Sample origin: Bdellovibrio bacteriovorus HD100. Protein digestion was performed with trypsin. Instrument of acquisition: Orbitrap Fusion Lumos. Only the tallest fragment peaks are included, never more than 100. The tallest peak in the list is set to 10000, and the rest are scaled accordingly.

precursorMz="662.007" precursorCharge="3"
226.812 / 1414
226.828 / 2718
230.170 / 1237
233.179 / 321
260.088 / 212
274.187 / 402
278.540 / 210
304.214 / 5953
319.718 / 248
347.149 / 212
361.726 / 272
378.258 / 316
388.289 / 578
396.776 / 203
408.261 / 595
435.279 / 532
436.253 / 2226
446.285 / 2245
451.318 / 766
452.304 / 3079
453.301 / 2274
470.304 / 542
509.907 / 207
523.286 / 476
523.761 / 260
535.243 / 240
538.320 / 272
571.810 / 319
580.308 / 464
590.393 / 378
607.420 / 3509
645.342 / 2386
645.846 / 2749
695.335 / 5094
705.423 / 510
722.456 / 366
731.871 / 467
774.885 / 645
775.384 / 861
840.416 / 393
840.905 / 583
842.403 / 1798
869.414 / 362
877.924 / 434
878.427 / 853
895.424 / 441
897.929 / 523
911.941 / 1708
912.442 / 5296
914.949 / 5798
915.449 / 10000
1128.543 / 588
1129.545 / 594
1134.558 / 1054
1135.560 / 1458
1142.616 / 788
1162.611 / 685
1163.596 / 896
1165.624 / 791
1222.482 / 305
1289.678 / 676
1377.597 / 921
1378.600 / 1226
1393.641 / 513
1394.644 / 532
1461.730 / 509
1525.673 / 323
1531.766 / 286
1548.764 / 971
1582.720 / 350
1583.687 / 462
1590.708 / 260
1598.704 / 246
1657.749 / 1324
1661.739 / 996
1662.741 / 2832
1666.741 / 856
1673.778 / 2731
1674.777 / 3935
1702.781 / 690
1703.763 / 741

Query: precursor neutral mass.
Subtract 1.00728 from the m/z and multiply the result by 3: 1982.999 Da.

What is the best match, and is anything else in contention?
[TMTpro]-MSGDFFGSEDK[TMTpro]R
Conf.: very high

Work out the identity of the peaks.
internal SGD 260.088 | y2²⁺ 304.214 | y3²⁺ 361.726 | a1 408.261 | b1 436.253 | b2 523.286 | y7²⁺ 571.810 | b3 580.308 | y2-NH3 590.393 | y2 607.420 | y8²⁺ 645.342 | y8²⁺ isotope 645.846 | b4 695.335 | y3-NH3 705.423 | y11²⁺ 774.885 | y11²⁺ isotope 775.384 | b5 842.403 | y7 1142.616 | y8 1289.678 | b10 1377.597 | b10 isotope 1378.600 | y10 1461.730 | y11 1548.764

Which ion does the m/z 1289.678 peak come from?
Assignment for m/z 1289.678: y8, i.e. the last 8 residues (FFGSEDKR), charge 1+.

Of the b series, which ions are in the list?
b1, b2, b3, b4, b5 and b10.

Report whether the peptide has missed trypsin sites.
Yes: after K11 (1 in all).

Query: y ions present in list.
y2, y3, y7, y8, y10 and y11.